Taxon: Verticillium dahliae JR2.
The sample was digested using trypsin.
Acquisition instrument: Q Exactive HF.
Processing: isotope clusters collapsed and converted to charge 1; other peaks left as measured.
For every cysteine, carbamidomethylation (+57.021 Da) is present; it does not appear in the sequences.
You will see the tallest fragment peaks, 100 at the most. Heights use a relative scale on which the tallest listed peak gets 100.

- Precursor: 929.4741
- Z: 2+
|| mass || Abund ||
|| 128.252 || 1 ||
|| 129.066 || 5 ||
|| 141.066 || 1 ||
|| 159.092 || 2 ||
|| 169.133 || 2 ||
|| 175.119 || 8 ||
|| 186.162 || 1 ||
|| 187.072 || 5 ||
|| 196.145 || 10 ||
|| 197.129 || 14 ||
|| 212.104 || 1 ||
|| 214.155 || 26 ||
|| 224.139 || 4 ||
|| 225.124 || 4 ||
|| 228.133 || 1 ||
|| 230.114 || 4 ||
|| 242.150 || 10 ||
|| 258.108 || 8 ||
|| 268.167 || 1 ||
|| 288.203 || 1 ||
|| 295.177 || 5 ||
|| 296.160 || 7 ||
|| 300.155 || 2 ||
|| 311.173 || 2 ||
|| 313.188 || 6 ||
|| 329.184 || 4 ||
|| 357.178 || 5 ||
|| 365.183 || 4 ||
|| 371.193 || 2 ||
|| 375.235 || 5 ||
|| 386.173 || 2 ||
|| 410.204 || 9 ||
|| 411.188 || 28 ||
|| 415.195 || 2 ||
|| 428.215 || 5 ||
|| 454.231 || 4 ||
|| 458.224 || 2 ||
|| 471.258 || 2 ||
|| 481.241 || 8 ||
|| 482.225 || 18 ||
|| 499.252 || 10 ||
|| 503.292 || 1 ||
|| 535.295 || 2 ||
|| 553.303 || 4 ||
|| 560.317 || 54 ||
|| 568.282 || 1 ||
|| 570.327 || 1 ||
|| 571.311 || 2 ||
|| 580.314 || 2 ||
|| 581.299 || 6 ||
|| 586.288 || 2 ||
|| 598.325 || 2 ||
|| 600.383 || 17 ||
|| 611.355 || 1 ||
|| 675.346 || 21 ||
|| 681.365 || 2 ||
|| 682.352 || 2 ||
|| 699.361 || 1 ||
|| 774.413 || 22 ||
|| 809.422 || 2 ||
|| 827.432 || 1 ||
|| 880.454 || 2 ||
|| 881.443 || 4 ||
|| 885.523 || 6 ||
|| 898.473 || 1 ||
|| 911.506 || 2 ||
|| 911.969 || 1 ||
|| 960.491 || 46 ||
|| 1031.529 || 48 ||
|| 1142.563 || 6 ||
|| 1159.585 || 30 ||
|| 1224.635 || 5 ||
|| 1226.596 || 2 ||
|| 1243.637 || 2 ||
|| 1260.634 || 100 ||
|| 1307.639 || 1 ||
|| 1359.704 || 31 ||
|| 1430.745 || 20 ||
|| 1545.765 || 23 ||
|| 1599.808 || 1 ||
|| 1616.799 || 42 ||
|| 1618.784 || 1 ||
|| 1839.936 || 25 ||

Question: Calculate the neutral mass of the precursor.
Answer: Mass (neutral) 1856.934 Da, computed as (m/z − 1.00728) × 2.

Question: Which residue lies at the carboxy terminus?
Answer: Arginine (R)

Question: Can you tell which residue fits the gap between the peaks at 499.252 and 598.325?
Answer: A residue mass of 99.068, that of valine (V), matches the observed gap of 99.073.

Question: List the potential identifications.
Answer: QIADAVTQAWVDGQSLR
Estimated confidence: confident, 99%

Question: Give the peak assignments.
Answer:
1260.634 y11
560.317 y5
1031.529 y9
960.491 y8
1616.799 y15
1359.704 y12
1159.585 y10
411.188 b4-NH3
214.155 a2
1545.765 y14
774.413 y7
675.346 y6
1430.745 y13
482.225 b5-NH3
242.150 b2
499.252 b5
410.204 b4-H2O
175.119 y1
481.241 b5-H2O
258.108 int(ADA)
296.160 b3-NH3
1142.563 y10-NH3
313.188 b3
581.299 b6-NH3
375.235 y3
295.177 b3-H2O
428.215 b4
357.178 int(ADAV)
187.072 int(AD)
225.124 b2-NH3
329.184 int(VTQ)
881.443 b9-NH3
224.139 b2-H2O
230.114 int(TQ)
471.258 a5
580.314 b6-H2O
681.365 b7-H2O
809.422 b8-H2O
300.155 int(IAD)
880.454 b9-H2O
598.325 b6
159.092 imm. W
311.173 int(VTQ-H2O)
371.193 int(IADA)
827.432 b8
288.203 y2
503.292 y4
570.327 a6
898.473 b9
699.361 b7
212.104 int(TQ-H2O)

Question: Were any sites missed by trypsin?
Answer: There are none.

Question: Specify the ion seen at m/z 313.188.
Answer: The ion b3 gives the peak at m/z 313.188; it corresponds to the first 3 residues (QIA), charge 1+.

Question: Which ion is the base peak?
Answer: The signal at m/z 1260.634 corresponds to y11, namely the last 11 residues (TQAWVDGQSLR), charge 1+.

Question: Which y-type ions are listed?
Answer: y1, y2, y3, y4, y5, y6, y7, y8, y9, y10, y11, y12, y13, y14 and y15.